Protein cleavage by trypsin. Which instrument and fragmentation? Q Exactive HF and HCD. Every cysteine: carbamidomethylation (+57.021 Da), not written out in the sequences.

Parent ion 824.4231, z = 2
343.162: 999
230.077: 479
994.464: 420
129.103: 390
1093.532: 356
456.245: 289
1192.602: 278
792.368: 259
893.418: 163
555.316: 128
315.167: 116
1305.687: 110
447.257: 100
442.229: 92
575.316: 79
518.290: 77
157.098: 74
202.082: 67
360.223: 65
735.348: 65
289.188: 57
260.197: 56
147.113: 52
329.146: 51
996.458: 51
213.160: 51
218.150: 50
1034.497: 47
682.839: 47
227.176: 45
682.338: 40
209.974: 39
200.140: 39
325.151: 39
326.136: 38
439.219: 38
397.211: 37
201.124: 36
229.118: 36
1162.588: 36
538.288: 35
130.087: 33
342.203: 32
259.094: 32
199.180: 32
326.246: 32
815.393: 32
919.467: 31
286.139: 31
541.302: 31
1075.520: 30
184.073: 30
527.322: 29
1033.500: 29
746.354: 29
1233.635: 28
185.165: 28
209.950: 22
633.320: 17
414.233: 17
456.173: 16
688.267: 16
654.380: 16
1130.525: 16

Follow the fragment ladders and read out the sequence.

Precursor m/z 824.4231 at 2+ works out to 1646.832 Da neutral mass.

y series, read from the C-terminus, starting from water plus a proton (19.018):
y1 147.113: +128.095 = K
y2 218.150: +71.037 = A
y3 289.188: +71.038 = A
y4 360.223: +71.035 = A
y5 447.257: +87.034 = S
y6 518.290: +71.033 = A
y7 575.316: +57.026 = G
y8 735.348: +160.032 = C(+57.02)
y9 792.368: +57.020 = G
y10 893.418: +101.050 = T
y11 994.464: +101.046 = T
y12 1093.532: +99.068 = V
y13 1192.602: +99.070 = V
y14 1305.687: +113.085 = L/I
Whole peptide (MH+) minus the last y ion: 342.15 = an unresolved gap

b series, reading in from the N-terminus, initial value a proton (1.007):
b2 230.077: +229.070 = a gap that fits D + N (order open)
b3 343.162: +113.085 = L/I
b4 456.245: +113.083 = L/I
b5 555.316: +99.071 = V
b6 654.380: +99.064 = V

These singly charged ions give only part of the sequence: [gap 229.070]LLVVTTGCGASAAAK. Read L as L or I.

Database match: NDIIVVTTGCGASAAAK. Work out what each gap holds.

ND weighs 229.070, for the gap of 229.070.
The whole peptide comes to 1646.830 Da, against 1646.832 measured.

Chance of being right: 99%
Annotated peaks:
mz,ion
129.103,y1-H2O
130.087,y1-NH3
147.113,y1
185.165,internal IV-CO
199.180,internal II-CO
200.140,y2-H2O
201.124,y2-NH3
202.082,a2
213.160,internal IV
218.150,y2
227.176,internal II
229.118,internal DI
230.077,b2
289.188,y3
315.167,a3
325.151,b3-H2O
326.136,b3-NH3
326.246,internal IIV
342.203,internal DII
343.162,b3
360.223,y4
439.219,b4-NH3
447.257,y5
456.245,b4
518.290,y6
527.322,a5
538.288,b5-NH3
555.316,b5
575.316,y7
654.380,b6
735.348,y8
792.368,y9
893.418,y10
994.464,y11
1075.520,y12-H2O
1093.532,y12
1192.602,y13
1305.687,y14